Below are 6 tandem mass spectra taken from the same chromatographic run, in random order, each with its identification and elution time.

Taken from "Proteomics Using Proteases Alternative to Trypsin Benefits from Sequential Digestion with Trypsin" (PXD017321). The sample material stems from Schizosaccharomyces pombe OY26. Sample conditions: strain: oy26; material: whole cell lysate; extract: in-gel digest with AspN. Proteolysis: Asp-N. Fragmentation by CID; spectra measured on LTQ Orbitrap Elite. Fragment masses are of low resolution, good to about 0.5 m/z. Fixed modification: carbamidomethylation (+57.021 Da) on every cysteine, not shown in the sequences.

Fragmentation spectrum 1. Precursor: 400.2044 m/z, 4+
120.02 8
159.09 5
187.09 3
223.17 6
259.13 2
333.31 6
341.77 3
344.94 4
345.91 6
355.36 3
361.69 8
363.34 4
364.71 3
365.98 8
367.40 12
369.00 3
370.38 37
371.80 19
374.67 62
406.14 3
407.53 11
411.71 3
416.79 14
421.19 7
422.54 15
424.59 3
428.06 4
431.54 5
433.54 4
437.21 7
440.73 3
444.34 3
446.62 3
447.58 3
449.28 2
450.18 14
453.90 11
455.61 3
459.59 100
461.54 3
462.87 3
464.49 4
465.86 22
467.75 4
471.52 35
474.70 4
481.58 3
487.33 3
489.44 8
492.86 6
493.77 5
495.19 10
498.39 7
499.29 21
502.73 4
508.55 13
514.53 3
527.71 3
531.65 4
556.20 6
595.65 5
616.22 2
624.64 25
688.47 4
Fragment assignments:
m/z 120.02: imm. F
m/z 159.09: a2
m/z 187.09: b2
m/z 223.17: y2
m/z 416.79: b11+++
m/z 459.59: b12+++
m/z 471.52: y12+++ or y8++
m/z 495.19: y13+++
m/z 499.29: b9++
m/z 508.55: b13+++
m/z 624.64: b11++
Candidate sequences:
1) DANAKRGFHIHQFG	0.95
RT (min): 44.3

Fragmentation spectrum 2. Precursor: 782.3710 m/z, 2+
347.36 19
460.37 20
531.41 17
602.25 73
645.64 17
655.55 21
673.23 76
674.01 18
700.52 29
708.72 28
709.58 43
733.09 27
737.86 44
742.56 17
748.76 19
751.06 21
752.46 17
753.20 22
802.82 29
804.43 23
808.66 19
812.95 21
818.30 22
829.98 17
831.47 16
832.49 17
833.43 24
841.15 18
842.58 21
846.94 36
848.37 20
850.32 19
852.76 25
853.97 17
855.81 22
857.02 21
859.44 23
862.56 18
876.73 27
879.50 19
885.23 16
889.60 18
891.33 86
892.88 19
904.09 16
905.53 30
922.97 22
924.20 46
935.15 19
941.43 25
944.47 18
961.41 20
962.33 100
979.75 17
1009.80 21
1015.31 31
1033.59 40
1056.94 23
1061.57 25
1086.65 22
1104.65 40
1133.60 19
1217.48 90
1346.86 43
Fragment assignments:
m/z 602.25: y7 or b7
m/z 673.23: b8 or y8
m/z 804.43: y9
m/z 891.33: y10
m/z 962.33: y11 or b11
m/z 1015.31: b12-H2O
m/z 1061.57: y12
m/z 1217.48: b14
Candidate sequences:
1) DSAGTAVASMAAALEAGA	0.99
RT (min): 131.9

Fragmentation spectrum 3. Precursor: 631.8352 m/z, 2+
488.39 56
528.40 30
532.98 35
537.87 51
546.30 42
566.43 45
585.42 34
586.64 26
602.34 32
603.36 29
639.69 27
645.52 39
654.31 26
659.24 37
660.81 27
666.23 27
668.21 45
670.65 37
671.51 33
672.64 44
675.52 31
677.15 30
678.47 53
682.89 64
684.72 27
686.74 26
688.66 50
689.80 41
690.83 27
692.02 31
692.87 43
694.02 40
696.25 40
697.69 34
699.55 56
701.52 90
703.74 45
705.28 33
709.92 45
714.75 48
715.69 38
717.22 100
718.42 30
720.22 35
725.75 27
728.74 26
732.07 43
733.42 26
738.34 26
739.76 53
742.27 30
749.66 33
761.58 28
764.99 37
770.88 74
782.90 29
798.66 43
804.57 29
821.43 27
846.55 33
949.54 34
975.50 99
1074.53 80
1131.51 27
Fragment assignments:
m/z 546.30: y5
m/z 821.43: y7
m/z 846.55: b7
m/z 949.54: y8
m/z 975.50: b8
m/z 1074.53: b9
m/z 1131.51: b10
Candidate sequences:
1) DVVKFQEEVGL	0.99
RT (min): 94.8

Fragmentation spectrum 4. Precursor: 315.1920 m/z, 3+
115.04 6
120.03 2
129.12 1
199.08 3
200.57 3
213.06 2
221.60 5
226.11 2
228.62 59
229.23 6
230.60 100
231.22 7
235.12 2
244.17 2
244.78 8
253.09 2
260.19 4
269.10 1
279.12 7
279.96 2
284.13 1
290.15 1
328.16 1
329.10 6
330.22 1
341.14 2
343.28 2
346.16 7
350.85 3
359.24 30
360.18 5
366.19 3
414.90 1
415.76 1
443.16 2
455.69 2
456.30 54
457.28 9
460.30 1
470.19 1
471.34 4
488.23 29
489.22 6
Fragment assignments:
m/z 120.03: imm. F
m/z 228.62: y4++
m/z 244.17: b2
m/z 244.78: b4++
m/z 260.19: y2
m/z 350.85: y6++
m/z 359.24: y3
m/z 360.18: y3 isotope
m/z 456.30: y4
m/z 457.28: y4 isotope
m/z 488.23: b4
m/z 489.22: b4 isotope
Candidate sequences:
1) DKPFPVKL	0.99
RT (min): 66.7

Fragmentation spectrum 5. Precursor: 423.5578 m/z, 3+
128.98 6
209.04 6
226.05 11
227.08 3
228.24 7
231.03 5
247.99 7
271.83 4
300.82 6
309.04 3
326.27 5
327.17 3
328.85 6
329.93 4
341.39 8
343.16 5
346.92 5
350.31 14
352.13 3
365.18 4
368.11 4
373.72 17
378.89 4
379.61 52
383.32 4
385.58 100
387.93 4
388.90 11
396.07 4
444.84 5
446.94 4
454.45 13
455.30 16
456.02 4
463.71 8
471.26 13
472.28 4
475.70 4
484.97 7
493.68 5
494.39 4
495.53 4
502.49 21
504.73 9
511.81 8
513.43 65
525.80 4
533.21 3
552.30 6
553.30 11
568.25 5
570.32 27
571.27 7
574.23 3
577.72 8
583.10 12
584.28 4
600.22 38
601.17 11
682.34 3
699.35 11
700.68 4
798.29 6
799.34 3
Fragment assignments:
m/z 226.05: b2-H2O
m/z 247.99: y2
m/z 300.82: y5++
m/z 343.16: b3
m/z 350.31: y6++
m/z 379.61: b10+++
m/z 385.58: y10+++
m/z 463.71: y8++
m/z 471.26: b4
m/z 472.28: b4 isotope
m/z 502.49: b9-H2O++
m/z 504.73: y9-NH3++ or y9-H2O++
m/z 513.43: y9++ or y4
m/z 553.30: b5-NH3
m/z 570.32: b5
m/z 571.27: b5 isotope
m/z 600.22: y5
m/z 601.17: y5 isotope
m/z 699.35: y6
m/z 798.29: y7
m/z 799.34: y7 isotope
Candidate sequences:
1) DKVQVVSKHND	0.99
RT (min): 29.2

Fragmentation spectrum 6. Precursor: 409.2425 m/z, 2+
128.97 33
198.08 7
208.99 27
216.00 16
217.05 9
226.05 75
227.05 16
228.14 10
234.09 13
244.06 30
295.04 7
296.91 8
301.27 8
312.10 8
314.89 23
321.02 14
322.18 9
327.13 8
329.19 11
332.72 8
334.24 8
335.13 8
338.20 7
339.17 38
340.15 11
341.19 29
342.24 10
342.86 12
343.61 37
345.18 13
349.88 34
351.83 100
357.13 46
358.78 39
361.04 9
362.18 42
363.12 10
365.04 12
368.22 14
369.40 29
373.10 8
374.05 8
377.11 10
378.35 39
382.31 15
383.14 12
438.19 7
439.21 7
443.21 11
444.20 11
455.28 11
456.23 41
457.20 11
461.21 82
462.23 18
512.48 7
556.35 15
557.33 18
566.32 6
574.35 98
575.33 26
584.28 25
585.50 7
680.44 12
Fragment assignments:
m/z 216.00: a2 or y2-H2O
m/z 226.05: b2-H2O
m/z 234.09: y2
m/z 244.06: b2
m/z 329.19: a3
m/z 339.17: b3-H2O
m/z 349.88: b6++
m/z 351.83: y6++
m/z 357.13: b3
m/z 362.18: y3
m/z 363.12: y3 isotope
m/z 438.19: b4-H2O
m/z 439.21: b4-NH3
m/z 443.21: y4-H2O
m/z 444.20: y4-NH3
m/z 456.23: b4
m/z 457.20: b4 isotope
m/z 461.21: y4
m/z 462.23: y4 isotope
m/z 556.35: a5 or y5-H2O
m/z 566.32: b5-H2O
m/z 574.35: y5
m/z 575.33: y5 isotope
m/z 584.28: b5
m/z 680.44: b6-H2O
Candidate sequences:
1) DKLVKNT	0.99
RT (min): 28.6